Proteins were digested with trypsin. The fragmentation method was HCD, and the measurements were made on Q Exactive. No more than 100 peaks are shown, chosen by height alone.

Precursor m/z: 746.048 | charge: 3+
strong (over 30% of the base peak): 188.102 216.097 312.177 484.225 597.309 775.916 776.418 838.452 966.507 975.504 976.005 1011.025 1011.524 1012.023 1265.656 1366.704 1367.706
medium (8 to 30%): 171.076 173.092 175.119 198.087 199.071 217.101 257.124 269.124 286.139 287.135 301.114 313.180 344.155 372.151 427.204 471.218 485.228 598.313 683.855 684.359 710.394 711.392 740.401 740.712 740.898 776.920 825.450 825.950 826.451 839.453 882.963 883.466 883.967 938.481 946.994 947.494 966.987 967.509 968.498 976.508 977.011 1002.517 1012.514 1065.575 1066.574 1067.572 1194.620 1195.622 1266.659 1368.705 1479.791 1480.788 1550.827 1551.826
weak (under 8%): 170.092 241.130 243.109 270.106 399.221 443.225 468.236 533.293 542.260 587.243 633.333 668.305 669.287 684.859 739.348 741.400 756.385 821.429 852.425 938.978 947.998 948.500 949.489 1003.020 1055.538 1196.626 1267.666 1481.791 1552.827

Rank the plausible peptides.
NTAGQDVALTAEVQQLLGDHR - 0.99

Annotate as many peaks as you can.
173.092 int. TA
175.119 y1
188.102 a2
198.087 b2-H2O
199.071 b2-NH3
216.097 b2
217.101 b2 isotope
257.124 int. QQ
269.124 b3-H2O
270.106 b3-NH3
286.139 int. DVA
287.135 b3
301.114 int. GQD
312.177 y2
313.180 y2 isotope
344.155 b4
372.151 int. AGQD
399.221 int. DVAL
427.204 y3
484.225 y4
485.228 y4 isotope
533.293 y9++
587.243 b6
597.309 y5
598.313 y5 isotope
633.333 y11++
668.305 b7-H2O
669.287 b7-NH3
683.855 y12++
684.359 y12++ isotope
684.859 y12++ 2nd isotope
710.394 y6
711.392 y6 isotope
740.401 y13++
740.898 y13++ isotope
741.400 y13++ 2nd isotope
775.916 y14++
776.418 y14++ isotope
776.920 y14++ 2nd isotope
821.429 y7-NH3
825.450 y15++
825.950 y15++ isotope
826.451 y15++ 2nd isotope
838.452 y7
839.453 y7 isotope
852.425 b9-H2O
882.963 y16++
883.466 y16++ isotope
883.967 y16++ 2nd isotope
938.481 y17-NH3++
938.978 y17-NH3++ isotope
946.994 y17++
947.494 y17++ isotope
947.998 y17++ 2nd isotope
948.500 y17++ 3rd isotope
949.489 y8-NH3
966.507 y8
966.987 y18-NH3++
967.509 y8 isotope
975.504 y18++
976.005 y18++ isotope
976.508 y18++ 2nd isotope
977.011 y18++ 3rd isotope
1002.517 y19-NH3++
1003.020 y19-NH3++ isotope
1011.025 y19++
1011.524 y19++ isotope
1012.023 y19++ 2nd isotope
1065.575 y9
1066.574 y9 isotope
1067.572 y9 2nd isotope
1194.620 y10
1195.622 y10 isotope
1196.626 y10 2nd isotope
1265.656 y11
1266.659 y11 isotope
1267.666 y11 2nd isotope
1366.704 y12
1367.706 y12 isotope
1368.705 y12 2nd isotope
1479.791 y13
1480.788 y13 isotope
1481.791 y13 2nd isotope
1550.827 y14
1551.826 y14 isotope
1552.827 y14 2nd isotope

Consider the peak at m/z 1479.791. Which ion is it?
It is y13 at m/z 1479.791: the last 13 residues (LTAEVQQLLGDHR), charge 1+.